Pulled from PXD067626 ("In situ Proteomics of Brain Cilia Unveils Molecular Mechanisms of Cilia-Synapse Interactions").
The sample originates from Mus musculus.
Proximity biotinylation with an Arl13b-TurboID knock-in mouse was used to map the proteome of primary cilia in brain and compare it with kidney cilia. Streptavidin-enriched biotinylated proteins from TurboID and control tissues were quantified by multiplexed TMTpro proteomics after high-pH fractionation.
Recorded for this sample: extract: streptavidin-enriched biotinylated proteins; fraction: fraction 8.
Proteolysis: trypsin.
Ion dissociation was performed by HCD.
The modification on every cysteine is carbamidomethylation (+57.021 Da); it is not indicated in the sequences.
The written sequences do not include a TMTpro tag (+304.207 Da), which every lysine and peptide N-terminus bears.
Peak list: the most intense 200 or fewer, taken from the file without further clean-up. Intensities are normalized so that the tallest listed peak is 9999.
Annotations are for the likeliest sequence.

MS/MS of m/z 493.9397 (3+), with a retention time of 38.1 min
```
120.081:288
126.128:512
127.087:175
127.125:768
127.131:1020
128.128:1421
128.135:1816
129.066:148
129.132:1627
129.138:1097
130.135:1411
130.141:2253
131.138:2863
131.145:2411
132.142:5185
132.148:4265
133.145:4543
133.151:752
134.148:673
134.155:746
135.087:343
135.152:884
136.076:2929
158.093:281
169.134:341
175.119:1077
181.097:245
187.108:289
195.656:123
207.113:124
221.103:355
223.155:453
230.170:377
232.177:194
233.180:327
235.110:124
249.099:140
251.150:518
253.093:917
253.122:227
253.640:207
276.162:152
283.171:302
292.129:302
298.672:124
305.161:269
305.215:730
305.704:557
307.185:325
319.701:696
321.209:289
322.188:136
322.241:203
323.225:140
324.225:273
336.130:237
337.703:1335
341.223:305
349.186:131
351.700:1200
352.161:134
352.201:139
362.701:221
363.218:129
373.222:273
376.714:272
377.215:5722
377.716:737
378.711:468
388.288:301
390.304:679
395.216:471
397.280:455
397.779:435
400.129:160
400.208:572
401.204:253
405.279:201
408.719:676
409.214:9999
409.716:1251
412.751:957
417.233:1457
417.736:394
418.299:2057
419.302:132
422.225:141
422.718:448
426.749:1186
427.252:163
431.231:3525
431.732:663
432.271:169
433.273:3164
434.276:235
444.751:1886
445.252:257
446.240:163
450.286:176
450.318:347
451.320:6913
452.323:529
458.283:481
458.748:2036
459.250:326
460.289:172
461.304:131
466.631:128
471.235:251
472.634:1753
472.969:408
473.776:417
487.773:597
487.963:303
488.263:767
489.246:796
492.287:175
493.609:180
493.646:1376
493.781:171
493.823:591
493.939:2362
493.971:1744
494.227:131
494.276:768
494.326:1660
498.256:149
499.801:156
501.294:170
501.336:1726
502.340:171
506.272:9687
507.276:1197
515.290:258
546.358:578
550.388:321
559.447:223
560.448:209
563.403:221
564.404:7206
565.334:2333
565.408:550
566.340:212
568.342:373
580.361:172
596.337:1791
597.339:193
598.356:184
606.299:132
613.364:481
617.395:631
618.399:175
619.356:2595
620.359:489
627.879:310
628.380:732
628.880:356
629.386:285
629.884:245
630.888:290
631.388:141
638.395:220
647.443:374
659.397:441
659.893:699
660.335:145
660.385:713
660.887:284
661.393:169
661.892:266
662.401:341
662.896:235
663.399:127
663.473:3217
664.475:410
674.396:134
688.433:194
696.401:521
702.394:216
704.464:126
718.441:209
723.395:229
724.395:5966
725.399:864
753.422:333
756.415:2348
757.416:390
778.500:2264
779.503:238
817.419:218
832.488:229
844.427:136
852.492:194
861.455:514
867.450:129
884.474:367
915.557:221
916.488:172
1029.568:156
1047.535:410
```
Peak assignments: y1 +R = 175.119, y2 +F = 322.188, y4 +PS = 506.272, y4^2 = 253.640, y5 +L = 619.356, y6 +H = 756.415, y6^2 = 378.711, y7 +Q = 884.474, y8 +Y = 1047.535, b1 +Q = 433.273, b2 +Y = 596.337, b3 +Q = 724.395, b4 +H = 861.455, b4^2 = 431.231, b5^2 +L = 487.773, y1-NH3 = 158.093, y2-NH3 = 305.161, y4-NH3 = 489.246, y7-NH3 = 867.450, b4-NH3 = 844.427, b4-H2O^2 = 422.225, b4-NH3^2 = 422.718, a1 = 405.279, a2 = 568.342, a3 = 696.401, parent-NH3^3 = 488.263, parent^3 = 493.939, internal SF-CO = 207.113, internal HL-CO = 223.155, internal SF = 235.110, internal HL = 251.150, internal YQ = 292.129, immonium F = 120.081, immonium Y = 136.076, whole tag = 305.215, tag reporter = 126.128, tag reporter = 127.125, tag reporter = 127.131, tag reporter = 128.128, tag reporter = 128.135, tag reporter = 129.132, tag reporter = 129.138, tag reporter = 130.135, tag reporter = 130.141, tag reporter = 131.138, tag reporter = 131.145, tag reporter = 132.142, tag reporter = 132.148, tag reporter = 133.145, tag reporter = 133.151, tag reporter = 134.148, tag reporter = 134.155, tag reporter = 135.152, b4^2 M+1 = 431.732, b1 M+1 = 434.276, parent^3 M+1 = 494.276, y4 M+1 = 507.276, b2 M+1 = 597.339, y5 M+1 = 620.359, b3 M+1 = 725.399, y6 M+1 = 757.416
Rank 1: QYQHLPSFR (prob. 99%)
Modified residues: only the fixed ones; Formula: C62[13C]7H103N17[15N]2O17; Matched intensity: 47%; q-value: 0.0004; Source protein: Vacuolar protein sorting-associated protein 51 homolog (Vps51, Q3UVL4); Position in protein: 212-220; Stretches of unproven order: P6-S7